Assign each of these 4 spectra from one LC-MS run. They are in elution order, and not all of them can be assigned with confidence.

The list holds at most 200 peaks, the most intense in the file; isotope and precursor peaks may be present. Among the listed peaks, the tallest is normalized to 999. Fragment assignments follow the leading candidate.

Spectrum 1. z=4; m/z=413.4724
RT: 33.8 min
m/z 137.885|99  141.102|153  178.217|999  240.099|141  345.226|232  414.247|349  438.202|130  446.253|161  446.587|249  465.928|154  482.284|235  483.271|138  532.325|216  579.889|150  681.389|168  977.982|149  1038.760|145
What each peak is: 345.226 -> y3 +GIR, 482.284 -> y4 +H, 681.389 -> y6 +QA, 446.253 -> y11+++, 240.099 -> b2-H2O, 446.587 -> y11+++ M+1
Best candidate: EQGGKDK(+114.04)LQAHGIR
Reliability: 0.50
Could also be: EQGGK(+114.04)DKLQAHGIR 0.40
From protein: Uridine 5'-monophosphate synthase (UMPS, P11172)
Taxon: Homo sapiens

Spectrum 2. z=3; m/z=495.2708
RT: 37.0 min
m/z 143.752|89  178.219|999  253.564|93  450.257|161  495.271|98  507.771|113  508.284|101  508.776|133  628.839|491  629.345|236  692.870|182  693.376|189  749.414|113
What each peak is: 450.257 -> y8++, 507.771 -> y9++ +D, 628.839 -> y10++ +K(+114.04), 692.870 -> y11++ +Q, 495.271 -> parent+++, 629.345 -> y10++ M+1, 693.376 -> y11++ M+1
Best candidate: VQK(+114.04)DSLRPEAAR
Reliability: 0.90
Modifications: a diglycine remnant of ubiquitin on K3
Theoretical neutral mass: 1482.7903 Da
Precursor mass error: +0.2 ppm
From protein: Thimet oligopeptidase (THOP1, P52888)
Taxon: Homo sapiens

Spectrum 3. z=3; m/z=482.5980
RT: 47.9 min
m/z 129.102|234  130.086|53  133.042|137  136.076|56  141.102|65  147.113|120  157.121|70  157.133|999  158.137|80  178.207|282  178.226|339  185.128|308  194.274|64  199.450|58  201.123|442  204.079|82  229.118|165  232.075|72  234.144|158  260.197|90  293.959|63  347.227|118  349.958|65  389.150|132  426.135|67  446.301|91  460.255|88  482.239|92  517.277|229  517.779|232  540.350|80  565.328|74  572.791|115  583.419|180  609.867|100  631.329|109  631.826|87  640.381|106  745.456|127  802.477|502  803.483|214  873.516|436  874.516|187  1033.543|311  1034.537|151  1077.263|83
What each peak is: 147.113 -> y1 +K, 234.144 -> y2 +S, 347.227 -> y3 +L, 446.301 -> y4 +V, 745.456 -> y6 +GK(+114.04), 802.477 -> y7 +G, 873.516 -> y8 +A, 1033.543 -> y9 +C(+57.02), 517.277 -> y9++, 631.329 -> y11++ +VE, 185.128 -> b2 +AI, 129.102 -> y1-H2O, 130.086 -> y1-NH3, 572.791 -> y10-H2O++, 157.133 -> a2, 201.123 -> internal LS, 204.079 -> internal C(+57.02)A-CO, 229.118 -> internal VE, 232.075 -> internal C(+57.02)A, 389.150 -> internal VEC(+57.02), 133.042 -> immonium C(cam), 158.137 -> a2 M+1, 517.779 -> y9++ M+1, 631.826 -> y11++ M+1, 803.483 -> y7 M+1, 874.516 -> y8 M+1
Best candidate: AIVEC(+57.02)AGGK(+114.04)VLSK
Reliability: 0.99
Modifications: carbamidomethylation on C5 and a diglycine remnant of ubiquitin on K9
Theoretical neutral mass: 1444.7708 Da
Precursor mass error: +0.9 ppm
From protein: PAX-interacting protein 1 (PAXIP1, Q6ZW49)
Taxon: Homo sapiens

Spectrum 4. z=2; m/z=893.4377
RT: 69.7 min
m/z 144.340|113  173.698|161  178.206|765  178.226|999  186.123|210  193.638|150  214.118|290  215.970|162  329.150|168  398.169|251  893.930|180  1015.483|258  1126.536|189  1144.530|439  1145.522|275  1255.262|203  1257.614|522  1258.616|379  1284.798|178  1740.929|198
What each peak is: 1015.483 -> y7, 1144.530 -> y8 +E, 1257.614 -> y9 +L, 214.118 -> b2 +NV, 329.150 -> b3 +D, 1126.536 -> y8-H2O, 398.169 -> b4-H2O, 186.123 -> a2, 1258.616 -> y9 M+1
Best candidate: NVDSILEDYANYK(+114.04)K
Reliability: 0.85
Could also be: NVDSILEDYANYKK(+114.04) 0.05
Modifications: a diglycine remnant of ubiquitin on K13
Theoretical neutral mass: 1784.8581 Da
Precursor mass error: +1.5 ppm
From protein: Mortality factor 4-like protein 1 (MORF4L1, Q9UBU8)
Taxon: Homo sapiens

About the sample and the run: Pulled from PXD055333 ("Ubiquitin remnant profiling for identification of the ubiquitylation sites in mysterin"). Derived from Homo sapiens. Conditions of this sample: strain: HEK293T; material: cells; genotype: mysterin RING finger and RZ finger mutant (H4014N/H4509A) overexpression; extract: K-ε-GG ubiquitin remnant peptide enrichment. The digesting enzyme was trypsin. Data were collected with HCD fragmentation on Orbitrap Fusion Lumos.